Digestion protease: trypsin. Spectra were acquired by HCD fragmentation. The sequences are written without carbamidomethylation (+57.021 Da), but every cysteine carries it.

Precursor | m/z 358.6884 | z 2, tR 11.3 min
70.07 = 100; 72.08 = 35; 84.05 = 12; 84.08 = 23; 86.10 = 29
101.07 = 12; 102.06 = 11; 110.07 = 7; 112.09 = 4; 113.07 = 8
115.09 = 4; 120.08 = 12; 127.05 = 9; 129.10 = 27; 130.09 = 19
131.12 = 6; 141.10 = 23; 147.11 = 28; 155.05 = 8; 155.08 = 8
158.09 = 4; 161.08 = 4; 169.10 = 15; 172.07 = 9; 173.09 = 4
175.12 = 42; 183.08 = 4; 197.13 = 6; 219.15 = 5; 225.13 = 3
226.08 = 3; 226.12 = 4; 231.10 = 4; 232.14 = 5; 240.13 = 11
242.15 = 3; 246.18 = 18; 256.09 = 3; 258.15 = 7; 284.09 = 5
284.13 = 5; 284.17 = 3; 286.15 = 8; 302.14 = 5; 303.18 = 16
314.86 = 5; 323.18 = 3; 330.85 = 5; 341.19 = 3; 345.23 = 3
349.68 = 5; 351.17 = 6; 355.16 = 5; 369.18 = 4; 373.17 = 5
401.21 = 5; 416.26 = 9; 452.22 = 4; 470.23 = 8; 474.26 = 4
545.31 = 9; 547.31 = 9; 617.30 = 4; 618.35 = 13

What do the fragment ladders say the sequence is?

Given a precursor m/z of 358.6884 and a charge of 2+, the neutral mass equals 715.362 Da.

y-ion ladder, read starting at the C-terminus, from H2O plus a proton (19.018):
y1 175.12: +156.10 = R
y2 232.14: +57.02 = G
y3 345.23: +113.09 = L/I
y4 416.26: +71.03 = A
y5 545.31: +129.05 = E
Beyond the last y ion, up to the whole peptide (MH+): 171.06 = a gap that could be G + N

Reading, N- to C-terminus: [171.06]EALGR (unresolved stretches are given as masses). Any L could be I.

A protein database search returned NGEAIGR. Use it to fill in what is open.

The gap of 171.06 is NG, calculated 171.064.
The peptide's calculated mass is 715.361 Da.

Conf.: 98%
Fragment assignments: 175.12 y1 | 86.10 imm L/I | 84.05 imm E-H2O | 102.06 imm E | 416.26 y4 | 172.07 b2 | 545.31 y5 | 155.05 b2-NH3 | 284.09 b3-NH3 | 232.14 y2 | 349.68 precursor-H2O++ | 158.09 y1-NH3 | 112.09 imm R-NH3 | 345.23 y3